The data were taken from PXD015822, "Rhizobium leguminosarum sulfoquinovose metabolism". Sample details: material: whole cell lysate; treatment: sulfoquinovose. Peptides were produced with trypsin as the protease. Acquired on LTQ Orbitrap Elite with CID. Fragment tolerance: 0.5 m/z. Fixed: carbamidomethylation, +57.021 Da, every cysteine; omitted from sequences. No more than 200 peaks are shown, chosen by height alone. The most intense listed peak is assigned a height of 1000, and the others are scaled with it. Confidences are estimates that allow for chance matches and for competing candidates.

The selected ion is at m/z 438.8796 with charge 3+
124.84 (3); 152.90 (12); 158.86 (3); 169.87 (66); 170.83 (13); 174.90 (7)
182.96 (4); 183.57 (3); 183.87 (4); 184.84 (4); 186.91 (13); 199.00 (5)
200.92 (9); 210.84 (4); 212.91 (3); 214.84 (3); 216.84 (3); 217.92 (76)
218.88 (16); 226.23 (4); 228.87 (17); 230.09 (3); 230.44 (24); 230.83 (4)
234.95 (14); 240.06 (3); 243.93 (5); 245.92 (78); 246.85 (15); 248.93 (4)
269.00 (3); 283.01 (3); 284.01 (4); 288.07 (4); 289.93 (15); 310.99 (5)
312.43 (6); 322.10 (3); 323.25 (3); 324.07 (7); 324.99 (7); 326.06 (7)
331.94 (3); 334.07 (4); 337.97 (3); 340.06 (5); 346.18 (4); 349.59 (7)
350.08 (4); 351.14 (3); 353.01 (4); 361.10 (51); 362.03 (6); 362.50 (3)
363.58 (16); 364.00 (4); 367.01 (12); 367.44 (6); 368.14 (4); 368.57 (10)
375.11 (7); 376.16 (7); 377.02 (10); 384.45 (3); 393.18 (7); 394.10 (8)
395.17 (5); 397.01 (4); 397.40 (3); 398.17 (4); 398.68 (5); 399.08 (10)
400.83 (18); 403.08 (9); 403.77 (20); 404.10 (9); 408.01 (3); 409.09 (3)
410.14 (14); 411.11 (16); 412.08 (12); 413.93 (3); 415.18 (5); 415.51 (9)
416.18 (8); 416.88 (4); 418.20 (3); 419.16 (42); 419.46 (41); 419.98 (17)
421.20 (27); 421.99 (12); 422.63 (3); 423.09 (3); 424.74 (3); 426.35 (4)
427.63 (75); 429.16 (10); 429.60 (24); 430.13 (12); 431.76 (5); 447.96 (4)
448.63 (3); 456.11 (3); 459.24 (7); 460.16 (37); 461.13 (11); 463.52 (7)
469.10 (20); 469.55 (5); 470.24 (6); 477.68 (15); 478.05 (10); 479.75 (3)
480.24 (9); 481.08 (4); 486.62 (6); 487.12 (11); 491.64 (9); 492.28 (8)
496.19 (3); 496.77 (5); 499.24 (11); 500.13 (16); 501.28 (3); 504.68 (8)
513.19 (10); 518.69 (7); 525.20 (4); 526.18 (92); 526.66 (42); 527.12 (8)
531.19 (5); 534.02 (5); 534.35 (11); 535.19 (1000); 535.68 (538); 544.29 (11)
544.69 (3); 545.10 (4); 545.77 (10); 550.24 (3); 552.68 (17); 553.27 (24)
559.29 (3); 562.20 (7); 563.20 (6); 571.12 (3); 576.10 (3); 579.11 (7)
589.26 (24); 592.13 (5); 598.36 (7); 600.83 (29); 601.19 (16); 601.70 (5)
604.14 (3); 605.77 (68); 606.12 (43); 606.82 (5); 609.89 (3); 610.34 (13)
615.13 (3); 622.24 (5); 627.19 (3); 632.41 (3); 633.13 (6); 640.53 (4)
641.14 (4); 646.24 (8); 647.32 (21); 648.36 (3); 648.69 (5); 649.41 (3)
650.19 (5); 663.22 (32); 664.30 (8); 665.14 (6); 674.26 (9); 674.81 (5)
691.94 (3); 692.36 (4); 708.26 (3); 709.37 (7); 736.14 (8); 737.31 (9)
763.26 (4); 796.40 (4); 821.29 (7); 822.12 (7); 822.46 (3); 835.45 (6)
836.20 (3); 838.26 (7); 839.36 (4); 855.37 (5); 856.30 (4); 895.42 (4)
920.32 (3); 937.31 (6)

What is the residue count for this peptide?
11 residues.

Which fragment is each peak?
a2 at 217.92; b2 at 245.92; y3 at 361.10; y3 iso1 at 362.03; b7-H2O++ at 419.16; y4 at 460.16; y4 iso1 at 461.13; y9-H2O++ at 526.18; y9++ at 535.19; y5 at 589.26; y10++ at 600.83

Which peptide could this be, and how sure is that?
* NMPHVFEVADR | confident, 99%